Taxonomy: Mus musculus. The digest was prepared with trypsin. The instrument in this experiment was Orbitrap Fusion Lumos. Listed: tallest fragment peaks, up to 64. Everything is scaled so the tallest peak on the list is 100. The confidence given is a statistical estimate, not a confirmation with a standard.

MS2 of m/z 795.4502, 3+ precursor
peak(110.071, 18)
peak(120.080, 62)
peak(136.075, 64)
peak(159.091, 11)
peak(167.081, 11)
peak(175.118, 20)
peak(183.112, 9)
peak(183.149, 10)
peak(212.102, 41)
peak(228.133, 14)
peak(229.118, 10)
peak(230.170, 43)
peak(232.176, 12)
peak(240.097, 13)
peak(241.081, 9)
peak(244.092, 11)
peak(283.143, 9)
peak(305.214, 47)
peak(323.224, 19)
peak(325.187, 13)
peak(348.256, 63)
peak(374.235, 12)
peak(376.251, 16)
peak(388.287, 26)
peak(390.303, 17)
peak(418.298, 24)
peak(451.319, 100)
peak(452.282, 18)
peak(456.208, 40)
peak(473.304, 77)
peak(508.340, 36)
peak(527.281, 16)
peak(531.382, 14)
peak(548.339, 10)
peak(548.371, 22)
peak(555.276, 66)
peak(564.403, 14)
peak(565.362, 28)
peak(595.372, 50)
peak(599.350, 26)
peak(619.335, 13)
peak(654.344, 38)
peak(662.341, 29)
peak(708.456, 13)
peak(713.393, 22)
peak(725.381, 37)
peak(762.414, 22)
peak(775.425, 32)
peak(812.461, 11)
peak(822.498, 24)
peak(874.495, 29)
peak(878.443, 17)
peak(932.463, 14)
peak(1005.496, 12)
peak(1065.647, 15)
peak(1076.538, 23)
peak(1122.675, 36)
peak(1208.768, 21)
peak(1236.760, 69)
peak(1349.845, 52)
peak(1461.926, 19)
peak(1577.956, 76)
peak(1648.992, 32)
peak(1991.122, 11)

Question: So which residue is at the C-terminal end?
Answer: K = lysine.

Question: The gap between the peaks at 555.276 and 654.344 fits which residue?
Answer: It works out to 99.068, which fits valine (V) (residue mass 99.068).

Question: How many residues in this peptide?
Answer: The peptide is 17 residues long.

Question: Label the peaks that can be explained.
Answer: 451.319 -> y1 +K[TMTpro]; 508.340 -> y2 +G; 595.372 -> y3 +S; 708.456 -> y4 +L; 822.498 -> y5 +N; 456.208 -> b1 +[TMTpro]-C[Trioxidation]; 555.276 -> b2 +V; 654.344 -> b3 +V; 725.381 -> b4 +A; 527.281 -> a2; 325.187 -> internal PNI; 305.214 -> cleaved tag

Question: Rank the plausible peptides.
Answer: [TMTpro]-C[Trioxidation]VVALATDPNILNLSGK[TMTpro]
P(correct): 0.90

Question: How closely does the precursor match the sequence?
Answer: The theoretical value, m/z 795.4499, yields a relative error of +0.4 ppm.

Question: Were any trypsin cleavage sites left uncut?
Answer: No.

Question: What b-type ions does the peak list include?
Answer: b1, b2, b3 and b4.